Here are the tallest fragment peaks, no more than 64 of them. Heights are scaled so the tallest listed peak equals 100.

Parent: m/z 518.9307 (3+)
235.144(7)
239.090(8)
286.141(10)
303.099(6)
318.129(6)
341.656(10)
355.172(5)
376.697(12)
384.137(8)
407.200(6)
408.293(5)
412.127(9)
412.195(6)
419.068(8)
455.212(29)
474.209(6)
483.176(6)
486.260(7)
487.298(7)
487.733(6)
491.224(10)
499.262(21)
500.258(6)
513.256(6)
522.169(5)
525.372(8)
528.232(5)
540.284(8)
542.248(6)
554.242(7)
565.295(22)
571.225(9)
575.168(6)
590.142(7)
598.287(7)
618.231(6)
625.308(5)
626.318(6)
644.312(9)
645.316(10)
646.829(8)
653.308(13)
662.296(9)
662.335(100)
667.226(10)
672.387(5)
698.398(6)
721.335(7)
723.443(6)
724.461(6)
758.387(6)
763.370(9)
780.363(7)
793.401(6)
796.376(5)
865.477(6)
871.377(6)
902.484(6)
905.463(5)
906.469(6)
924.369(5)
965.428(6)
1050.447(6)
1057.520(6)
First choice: VYHVGSHIPGWFR, 0.90
Molecular formula: C75H103N21O16
Theoretical neutral mass: 1553.7892 Da
Matched intensity: 28%
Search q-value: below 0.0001
Ion assignments: 235.144 is a(2); 499.262 is b(4); 500.258 is y(8)++; 513.256 is prec-NH3+++; 625.308 is b(6)-H2O; 645.316 is y(5)-NH3; 646.829 is y(11)++; 662.335 is y(5); 758.387 is y(6)-NH3

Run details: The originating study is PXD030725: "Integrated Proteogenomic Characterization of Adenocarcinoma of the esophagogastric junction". The sample originates from Homo sapiens. Tissue ground under liquid nitrogen, lysed, TCA precipitated, trypsin digested; phosphopeptides enriched by IMAC; nanoElute reversed-phase gradient, timsTOF Pro in PASEF mode. The sample: material: esophagogastric junction tissue. Digestion: trypsin.